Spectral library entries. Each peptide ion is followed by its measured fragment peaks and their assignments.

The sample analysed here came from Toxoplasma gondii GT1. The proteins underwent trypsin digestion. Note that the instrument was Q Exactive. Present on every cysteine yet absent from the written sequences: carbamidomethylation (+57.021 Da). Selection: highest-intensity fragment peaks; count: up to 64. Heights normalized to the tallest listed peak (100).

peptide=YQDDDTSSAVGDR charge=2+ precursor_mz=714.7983
101.071	18	imm(Q)
102.056	13	?
110.072	6	?
129.102	37	?
130.087	10	?
136.076	100	imm(Y)
143.118	15	?
147.113	20	?
171.076	6	?
175.119	32	y_1
181.097	44	?
197.128	8	?
198.088	8	?
209.832	12	?
209.857	14	?
216.098	9	internal QD-28
226.119	11	?
240.134	9	internal SAV-18
244.094	6	internal QD
257.161	10	?
258.144	21	internal SAV
275.103	12	b_2-17
275.171	13	?
292.130	31	b_2
297.157	11	?
347.168	22	y_3
369.178	6	?
386.204	7	?
446.235	12	y_4
515.286	7	?
517.276	9	y_5
537.783	10	?
541.779	6	?
597.301	16	?
604.305	15	y_6
624.257	13	y_12-18^2
691.337	26	y_7
693.323	9	?
705.359	8	?
705.854	20	?
706.331	16	?
768.401	21	?
786.397	8	?
792.382	33	y_8
822.415	12	?
831.428	9	?
857.442	9	?
897.446	6	?
907.411	27	y_9
923.462	8	?
980.481	7	?
1022.433	29	y_10
1024.499	8	?
1082.556	6	?
1113.522	8	?
1119.464	8	y_11-18
1125.565	8	?
1137.464	100	y_11
1153.553	39	?
1248.482	17	?
1249.509	8	?
1255.606	7	?
1281.614	13	?
1299.627	6	?
Chance of being right: 99%

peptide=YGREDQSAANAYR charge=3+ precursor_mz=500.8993
110.071	13	?
115.087	9	internal AA-28
129.102	94	?
130.086	8	?
136.076	64	imm(Y)
141.066	8	internal SA-18
143.082	10	internal AA
147.113	10	?
155.081	10	?
157.133	23	?
158.092	13	y_1-17
159.077	10	internal SA
173.092	18	?
175.119	36	y_1
183.113	9	?
185.128	10	?
186.087	12	internal AN
197.128	8	?
201.087	10	?
209.815	10	?
209.840	17	?
214.118	8	?
214.154	13	?
303.212	10	?
311.134	11	b_5^2
319.648	10	?
321.154	9	y_2-17
338.182	12	y_2
396.169	10	?
409.220	22	y_3
409.675	13	b_7-18^2
421.227	9	?
458.198	15	internal GRED
506.237	17	b_4
523.263	62	y_4
523.569	8	?
574.332	9	?
577.273	10	y_5-17
586.258	10	?
589.308	9	?
594.299	100	y_5
609.774	8	?
618.287	10	?
621.262	36	b_5
631.339	33	?
638.280	8	?
638.777	10	?
645.365	10	?
665.336	41	y_6
669.319	9	y_12^2
669.815	9	y_12^2 iso1
674.295	23	?
688.296	12	?
691.336	9	?
716.398	9	?
729.339	9	?
738.825	9	?
749.319	21	b_6
752.367	23	y_7
762.368	8	?
774.332	12	?
818.341	15	b_7-18
836.354	11	b_7
907.395	8	b_8
Chance of being right: 99%

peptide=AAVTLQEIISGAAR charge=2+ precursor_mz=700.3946
101.071	13	imm(Q)
102.055	11	imm(E)
115.086	16	a_2
120.081	49	?
129.066	13	internal GA
129.102	31	?
136.076	23	?
143.081	19	b_2
143.117	18	internal AV-28
159.091	15	?
171.112	13	internal AV
173.128	17	internal VT-28
175.089	13	?
175.118	30	y_1
183.112	12	internal VT-18
187.143	28	internal TL-28
197.128	17	internal TL-18
199.180	13	?
201.122	27	internal VT
203.084	17	?
207.112	10	?
211.143	15	?
215.138	12	internal TL
242.149	31	b_3
256.164	12	?
257.160	10	?
258.143	12	internal ISG
260.105	30	?
284.195	12	?
304.265	19	?
325.185	35	b_4-18
339.200	16	?
343.196	28	b_4
345.192	10	?
374.210	23	y_4
438.268	16	b_5-18
461.245	47	y_5
463.751	14	y_9-18^2
536.812	10	?
574.330	56	y_6
575.325	13	?
645.353	30	?
659.339	11	?
687.414	52	y_7
726.339	12	?
728.337	17	?
758.437	22	?
802.427	15	?
803.432	18	?
816.456	79	y_8
926.499	11	y_9-18
927.489	23	y_9-17
938.418	17	?
939.417	26	?
940.414	45	?
944.514	100	y_9
946.504	10	?
1003.540	14	?
1013.588	17	?
1026.449	18	?
1027.443	34	?
1057.598	53	y_10
1158.648	42	y_11
1197.550	15	?
Chance of being right: 99%

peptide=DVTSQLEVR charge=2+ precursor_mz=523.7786
74.061	7	imm(T)
84.045	6	imm(E-18)
84.081	5	?
86.097	21	imm(L/I)
88.040	3	a_1
92.491	2	?
101.071	7	imm(Q)
110.072	6	?
116.071	2	?
120.081	8	?
127.086	5	?
129.102	6	?
131.082	2	?
136.076	5	?
141.066	2	?
142.086	5	?
147.113	2	?
158.093	3	y_1-17
159.092	2	?
161.092	6	internal TS-28
169.098	4	?
171.077	3	internal TS-18
171.149	2	?
173.131	3	?
175.119	16	y_1
187.108	100	a_2
189.087	5	internal TS
197.128	2	?
199.144	2	?
201.124	4	internal VT
210.059	7	?
215.103	26	b_2
216.099	4	internal SQ
243.134	2	internal LE
270.145	2	?
274.187	18	y_2
298.098	2	?
298.140	5	b_3-18
299.136	2	internal TSQ-18
313.685	5	y_5-18^2
316.149	6	b_3
317.146	2	internal TSQ
357.694	2	y_6-17^2
367.160	2	?
385.170	2	b_4-18
385.712	4	?
386.208	2	?
398.719	4	?
403.230	10	y_3
514.775	3	prec-18^2
515.260	2	prec-17^2
516.314	24	y_4
626.354	2	?
627.347	6	y_5-17
644.373	23	y_5
691.337	2	?
696.391	3	?
714.383	2	y_6-17
731.404	36	y_6
788.418	2	?
796.439	2	?
814.441	2	y_7-18
815.427	2	y_7-17
832.452	60	y_7
Chance of being right: 99%

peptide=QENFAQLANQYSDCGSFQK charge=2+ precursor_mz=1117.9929
200.102	9	internal AQ
234.123	9	internal NF-28
240.097	12	b_2-18
241.081	18	b_2-17
257.159	8	y_2-18
258.107	25	b_2
258.143	15	y_2-17
262.118	13	internal NF
270.143	10	?
275.170	11	y_2
288.154	9	?
304.287	12	?
333.154	10	internal NFA
347.169	10	internal FAQ
354.140	15	b_3-18
355.122	62	b_3-17
372.150	30	b_3
373.149	14	?
387.221	10	?
422.238	19	y_3
473.216	15	?
474.197	52	?
501.207	17	b_4-18
502.191	79	b_4-17
509.272	14	y_4
519.216	17	b_4
528.207	10	?
566.293	27	y_5
572.243	15	b_5-18
573.229	51	b_5-17
574.218	11	?
590.254	20	b_5
684.269	9	?
700.302	20	b_6-18
701.292	26	b_6-17
718.307	12	b_6
726.320	64	y_6
797.349	9	?
813.383	11	b_7-18
814.371	35	b_7-17
841.345	27	y_7
885.410	9	b_8-17
928.381	69	y_8
1091.442	54	y_9
1100.487	11	?
1100.968	10	?
1108.991	15	prec-18^2
1109.472	18	prec-17^2
1127.507	9	b_10-17
1202.473	29	y_10-17
1219.501	19	y_10
1316.519	17	y_11-17
1333.546	75	y_11
1376.654	13	?
1377.659	23	?
1387.549	15	y_12-17
1388.571	10	?
1404.581	100	y_12
1500.638	11	y_13-17
1517.668	61	y_13
1628.701	26	y_14-17
1645.711	23	y_14
1646.748	16	?
1716.767	26	y_15
Chance of being right: 99%

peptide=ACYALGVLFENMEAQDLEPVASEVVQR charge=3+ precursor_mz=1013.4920
232.075	7	b_2
244.091	2	internal EN
268.164	3	internal PVA
270.184	2	?
303.176	4	y_2
304.127	3	?
304.286	10	?
315.130	2	internal AQD
332.124	2	internal MEA
341.218	3	internal ALGV
391.157	2	?
395.136	11	b_3
402.243	6	y_3
426.161	2	?
444.173	2	internal EAQD
466.175	6	b_4
484.240	2	internal PVASE
492.775	8	y_9^2
501.315	7	y_4
508.225	2	internal CYAL
520.222	3	?
534.234	2	?
575.309	2	?
579.260	4	b_5
614.851	2	?
622.259	2	?
630.358	3	y_5
636.282	6	b_6
664.317	2	?
690.319	2	?
703.290	2	?
707.355	3	a_7
717.390	16	y_6
717.695	3	?
735.355	12	b_7
746.347	2	?
774.379	2	?
788.425	24	y_7
818.331	2	?
848.429	5	b_8
887.484	5	y_8
973.464	2	?
984.309	3	?
984.545	100	y_9
984.788	2	?
995.489	3	b_9
1061.419	2	?
1078.449	4	?
1095.557	3	?
1103.512	2	?
1113.589	19	y_10
1124.546	2	b_10
1226.675	9	y_11
1227.658	5	?
1228.703	3	?
1235.579	2	?
1341.699	8	y_12
1369.613	2	b_12
1452.729	2	y_13-17
1469.735	5	y_13
1540.781	3	y_14
1541.805	2	?
1669.844	3	y_15
1813.862	2	?
Chance of being right: 99%